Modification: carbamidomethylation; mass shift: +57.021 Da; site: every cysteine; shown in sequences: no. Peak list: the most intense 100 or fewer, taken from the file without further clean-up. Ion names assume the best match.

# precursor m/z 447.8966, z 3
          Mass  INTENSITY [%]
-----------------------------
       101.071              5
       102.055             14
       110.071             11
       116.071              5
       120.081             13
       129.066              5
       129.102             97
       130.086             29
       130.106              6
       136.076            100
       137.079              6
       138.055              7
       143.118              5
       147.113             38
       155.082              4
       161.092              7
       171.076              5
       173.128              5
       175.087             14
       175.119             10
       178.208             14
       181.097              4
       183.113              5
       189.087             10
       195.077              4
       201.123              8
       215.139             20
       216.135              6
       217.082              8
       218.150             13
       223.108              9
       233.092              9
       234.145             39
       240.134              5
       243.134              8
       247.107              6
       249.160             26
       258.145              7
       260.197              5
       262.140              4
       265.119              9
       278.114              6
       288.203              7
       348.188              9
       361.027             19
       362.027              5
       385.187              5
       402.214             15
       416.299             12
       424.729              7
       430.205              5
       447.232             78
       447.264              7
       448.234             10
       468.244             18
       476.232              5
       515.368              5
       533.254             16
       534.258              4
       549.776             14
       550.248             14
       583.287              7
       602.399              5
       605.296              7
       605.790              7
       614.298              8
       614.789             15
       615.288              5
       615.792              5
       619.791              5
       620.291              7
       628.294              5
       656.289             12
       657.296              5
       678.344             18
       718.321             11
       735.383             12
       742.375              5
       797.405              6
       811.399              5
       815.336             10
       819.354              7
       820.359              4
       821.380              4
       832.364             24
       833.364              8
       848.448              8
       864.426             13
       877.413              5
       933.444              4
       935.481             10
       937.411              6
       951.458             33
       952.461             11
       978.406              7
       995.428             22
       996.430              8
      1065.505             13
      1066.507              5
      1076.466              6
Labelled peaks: none
Call: no reliable match

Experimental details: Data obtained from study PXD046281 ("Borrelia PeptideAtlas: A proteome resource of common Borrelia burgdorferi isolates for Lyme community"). The origin of the sample is Borreliella burgdorferi.